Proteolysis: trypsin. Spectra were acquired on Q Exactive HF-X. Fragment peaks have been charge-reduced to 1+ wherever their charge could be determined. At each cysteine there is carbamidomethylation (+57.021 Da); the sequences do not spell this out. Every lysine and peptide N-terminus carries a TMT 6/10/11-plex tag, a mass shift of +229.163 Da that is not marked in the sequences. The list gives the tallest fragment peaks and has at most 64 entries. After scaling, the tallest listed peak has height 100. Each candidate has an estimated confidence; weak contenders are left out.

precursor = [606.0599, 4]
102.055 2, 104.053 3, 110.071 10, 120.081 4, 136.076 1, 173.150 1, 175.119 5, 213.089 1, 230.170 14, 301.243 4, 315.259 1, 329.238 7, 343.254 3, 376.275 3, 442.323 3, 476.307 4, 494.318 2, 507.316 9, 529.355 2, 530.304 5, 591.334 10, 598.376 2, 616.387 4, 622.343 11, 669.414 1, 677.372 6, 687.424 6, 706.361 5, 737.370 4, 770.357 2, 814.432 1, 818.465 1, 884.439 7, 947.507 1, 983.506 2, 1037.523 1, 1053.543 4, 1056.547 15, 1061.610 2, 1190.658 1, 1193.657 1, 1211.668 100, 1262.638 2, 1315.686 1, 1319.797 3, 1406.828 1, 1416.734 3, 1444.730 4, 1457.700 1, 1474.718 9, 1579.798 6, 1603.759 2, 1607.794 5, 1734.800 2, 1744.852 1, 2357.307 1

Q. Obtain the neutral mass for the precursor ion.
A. 2420.210 Da [(m/z − 1.00728) × 4].

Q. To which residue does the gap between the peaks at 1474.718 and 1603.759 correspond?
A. Subtraction gives 129.041, which matches the residue mass of glutamate (E) (129.043).

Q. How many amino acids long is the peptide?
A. Number of residues: 19.

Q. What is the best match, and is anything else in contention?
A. IVSSAMEPDREYHFGQAVR - very strong, 99%

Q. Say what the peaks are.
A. imm(E) at 102.055 | imm(M) at 104.053 | imm(H) at 110.071 | imm(F) at 120.081 | imm(Y) at 136.076 | y1+ at 175.119 | cleaved tag at 230.170 | a1+ at 315.259 | b1+ at 343.254 | b2+ at 442.323 | b3+ at 529.355 | y5+ at 530.304 | b4-H2O+ at 598.376 | b4+ at 616.387 | b5-H2O+ at 669.414 | y6+ at 677.372 | b5+ at 687.424 | y7+ at 814.432 | b6+ at 818.465 | b7+ at 947.507 | y10+ at 1262.638 | b10+ at 1315.686 | a11+ at 1416.734 | b11+ at 1444.730 | y12-NH3+ at 1457.700 | y12+ at 1474.718 | a12+ at 1579.798 | y13+ at 1603.759 | b12+ at 1607.794 | y14+ at 1734.800 | b13+ at 1744.852